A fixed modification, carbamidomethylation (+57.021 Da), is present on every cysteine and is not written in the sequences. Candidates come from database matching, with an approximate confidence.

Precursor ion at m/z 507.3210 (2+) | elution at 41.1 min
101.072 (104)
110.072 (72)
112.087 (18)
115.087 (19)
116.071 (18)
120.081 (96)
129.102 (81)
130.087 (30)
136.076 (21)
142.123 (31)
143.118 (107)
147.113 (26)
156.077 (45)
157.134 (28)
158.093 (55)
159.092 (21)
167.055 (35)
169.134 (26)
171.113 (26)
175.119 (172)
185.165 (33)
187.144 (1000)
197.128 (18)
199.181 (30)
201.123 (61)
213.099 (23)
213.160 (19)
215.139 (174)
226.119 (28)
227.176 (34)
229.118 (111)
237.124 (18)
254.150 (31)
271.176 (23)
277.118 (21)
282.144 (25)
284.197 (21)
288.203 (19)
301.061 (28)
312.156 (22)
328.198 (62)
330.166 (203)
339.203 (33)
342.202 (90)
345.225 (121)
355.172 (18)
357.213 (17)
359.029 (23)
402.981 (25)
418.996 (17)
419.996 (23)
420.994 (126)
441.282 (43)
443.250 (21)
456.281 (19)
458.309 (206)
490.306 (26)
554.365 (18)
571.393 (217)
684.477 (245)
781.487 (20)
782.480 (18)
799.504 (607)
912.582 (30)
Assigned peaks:
* 175.119 = y1
* 288.203 = y2
* 345.225 = y3
* 458.309 = y4
* 571.393 = y5
* 684.477 = y6
* 799.504 = y7
* 912.582 = y8
* 215.139 = b2
* 330.166 = b3
* 443.250 = b4
* 158.093 = y1-NH3
* 271.176 = y2-NH3
* 328.198 = y3-NH3
* 441.282 = y4-NH3
* 554.365 = y5-NH3
* 781.487 = y7-H2O
* 782.480 = y7-NH3
* 197.128 = b2-H2O
* 312.156 = b3-H2O
* 187.144 = a2
* 143.118 = internal-IG-CO
* 171.113 = internal-IG
* 199.181 = internal-LL-CO
* 201.123 = internal-LD-CO
* 227.176 = internal-LL
* 229.118 = internal-LD
* 284.197 = internal-LIG
* 342.202 = internal-LDL
* 112.087 = imm(R-NH3)
Putative peptide: TLDLLIGLR
Confidence in the match: high, 99%
Mods: none
Chemical formula: C46H84N12O13
Matched intensity: 76%
Bond coverage: 8 of 8
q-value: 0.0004
Observed mass: 1012.627 Da
Order not fixed by the main ion series: none

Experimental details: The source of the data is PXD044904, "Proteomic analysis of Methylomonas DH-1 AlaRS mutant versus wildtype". Derived from Methylomonas sp. Recorded for this sample: strain: DH-1; material: cells; medium: nitrate mineral salts medium with 20% methane. Digestion protease: trypsin. Instrument = Q Exactive Plus; fragmentation = HCD.